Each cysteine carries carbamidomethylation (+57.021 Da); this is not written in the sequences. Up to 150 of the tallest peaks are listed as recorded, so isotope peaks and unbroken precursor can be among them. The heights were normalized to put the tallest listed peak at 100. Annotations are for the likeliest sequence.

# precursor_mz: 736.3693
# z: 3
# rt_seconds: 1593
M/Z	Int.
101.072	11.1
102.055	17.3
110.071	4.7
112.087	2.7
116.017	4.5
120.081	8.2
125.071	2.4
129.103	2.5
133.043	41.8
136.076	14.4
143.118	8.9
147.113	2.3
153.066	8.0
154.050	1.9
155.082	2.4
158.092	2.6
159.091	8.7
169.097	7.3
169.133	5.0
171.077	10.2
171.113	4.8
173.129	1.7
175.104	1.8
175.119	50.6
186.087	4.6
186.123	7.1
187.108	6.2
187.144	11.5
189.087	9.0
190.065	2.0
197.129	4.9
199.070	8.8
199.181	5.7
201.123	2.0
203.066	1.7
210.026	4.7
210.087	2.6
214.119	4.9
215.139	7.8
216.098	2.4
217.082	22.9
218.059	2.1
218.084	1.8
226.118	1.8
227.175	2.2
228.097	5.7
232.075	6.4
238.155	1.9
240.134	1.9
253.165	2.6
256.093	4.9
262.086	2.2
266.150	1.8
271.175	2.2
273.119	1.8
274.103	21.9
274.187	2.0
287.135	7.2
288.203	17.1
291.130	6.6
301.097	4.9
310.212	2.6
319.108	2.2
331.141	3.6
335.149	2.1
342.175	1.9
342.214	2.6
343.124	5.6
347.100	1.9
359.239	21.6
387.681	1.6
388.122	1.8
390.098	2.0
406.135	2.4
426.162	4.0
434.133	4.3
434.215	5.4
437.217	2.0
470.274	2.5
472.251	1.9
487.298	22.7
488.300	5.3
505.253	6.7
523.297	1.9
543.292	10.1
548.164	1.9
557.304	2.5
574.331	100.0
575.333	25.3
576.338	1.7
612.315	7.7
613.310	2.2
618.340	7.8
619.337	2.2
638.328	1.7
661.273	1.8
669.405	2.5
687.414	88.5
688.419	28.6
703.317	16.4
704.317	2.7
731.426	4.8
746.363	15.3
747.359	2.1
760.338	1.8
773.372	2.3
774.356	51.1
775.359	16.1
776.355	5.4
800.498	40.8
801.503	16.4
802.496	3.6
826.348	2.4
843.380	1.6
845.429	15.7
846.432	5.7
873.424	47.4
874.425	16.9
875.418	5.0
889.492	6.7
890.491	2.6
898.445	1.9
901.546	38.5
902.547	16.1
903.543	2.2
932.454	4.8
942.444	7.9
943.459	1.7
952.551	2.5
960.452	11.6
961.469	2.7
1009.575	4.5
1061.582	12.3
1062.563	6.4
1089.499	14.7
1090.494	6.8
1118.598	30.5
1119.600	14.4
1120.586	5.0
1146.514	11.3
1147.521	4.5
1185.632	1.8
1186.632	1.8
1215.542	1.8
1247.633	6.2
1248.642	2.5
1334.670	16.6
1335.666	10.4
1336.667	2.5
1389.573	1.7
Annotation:
m/z 175.12: y1 +R
m/z 288.20: y2 +L
m/z 359.24: y3 +A
m/z 487.30: y4 +Q
m/z 574.33: y5 +S
m/z 687.41: y6 +L
m/z 800.50: y7 +L
m/z 901.55: y8 +T
m/z 1061.58: y9 +C
m/z 1118.60: y10 +G
m/z 1247.63: y11 +E
m/z 1334.67: y12 +S
m/z 472.25: b4
m/z 543.29: b5 +A
m/z 703.32: b6 +C
m/z 774.36: b7 +A
m/z 387.68: b7++
m/z 873.42: b8 +V
m/z 437.22: b8++
m/z 960.45: b9 +S
m/z 1089.50: b10 +E
m/z 1146.51: b11 +G
m/z 158.09: y1-NH3
m/z 271.18: y2-NH3
m/z 342.21: y3-NH3
m/z 470.27: y4-NH3
m/z 557.30: y5-NH3
m/z 669.41: y6-H2O
m/z 253.17: b2-NH3
m/z 942.44: b9-H2O
m/z 746.36: a7
m/z 845.43: a8
m/z 143.12: AV-CO internal
m/z 169.10: VS-H2O internal
m/z 171.11: AV internal
m/z 173.13: LS-CO internal
m/z 187.11: VS internal
m/z 187.14: TL-CO internal
m/z 189.09: SE-CO internal
m/z 190.07: GC-CO internal
m/z 197.13: TL-H2O internal
m/z 199.07: SE-H2O internal
m/z 199.18: LL-CO internal
m/z 201.12: LS internal
m/z 203.07: N(+0.98)S internal
m/z 215.14: TL internal
m/z 216.10: SQ internal
m/z 217.08: SE internal
m/z 218.06: GC internal
m/z 227.18: LL internal
m/z 232.08: AC internal
m/z 256.09: N(+0.98)SA-H2O internal
m/z 262.09: CT internal
m/z 274.10: N(+0.98)SA internal
m/z 287.14: SQA internal
m/z 301.10: SAC-H2O internal
m/z 319.11: SAC internal
m/z 331.14: CAV internal
m/z 347.10: EGC internal
m/z 434.13: N(+0.98)SAC internal
m/z 101.07: imm. Q
m/z 102.06: imm. E
m/z 112.09: imm. R-NH3
m/z 133.04: imm. C(cam)
m/z 218.08: SE internal isotope
m/z 488.30: y4 isotope
m/z 575.33: y5 isotope
m/z 576.34: y5 2nd isotope
m/z 688.42: y6 isotope
m/z 704.32: b6 isotope
m/z 775.36: b7 isotope
m/z 801.50: y7 isotope
m/z 846.43: a8 isotope
m/z 874.43: b8 isotope
m/z 902.55: y8 isotope
m/z 903.54: y8 2nd isotope
m/z 1090.49: b10 isotope
m/z 1119.60: y10 isotope
m/z 1147.52: b11 isotope
m/z 1248.64: y11 isotope
m/z 1335.67: y12 isotope
m/z 1336.67: y12 2nd isotope
Candidate: LRN(+0.98)SACAVSEGCTLLSQALR 90%
Chemical formula: C89H155N29O32S2
Explained intensity: 81%
Cleavages seen: 16 of 19
Source protein: Talin rod domain-containing protein 1 (TLNRD1, Q9H1K6)
Protein positions: 326-345
Protein's organism: Homo sapiens
Precursor neutral mass: 2206.086 Da
Order taken from the database: L1-S4

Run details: The sample derives from Homo sapiens. Experimental condition: strain: HEK293T; material: cell lysate; genotype: transient expression of GFP-TLNRD1; treatment: GFP-TLNRD1 bait; medium: DMEM with 10% fetal bovine serum; extract: GFP-Trap pulldown. Protease for the digest: trypsin. Measured on Orbitrap Fusion Lumos (HCD).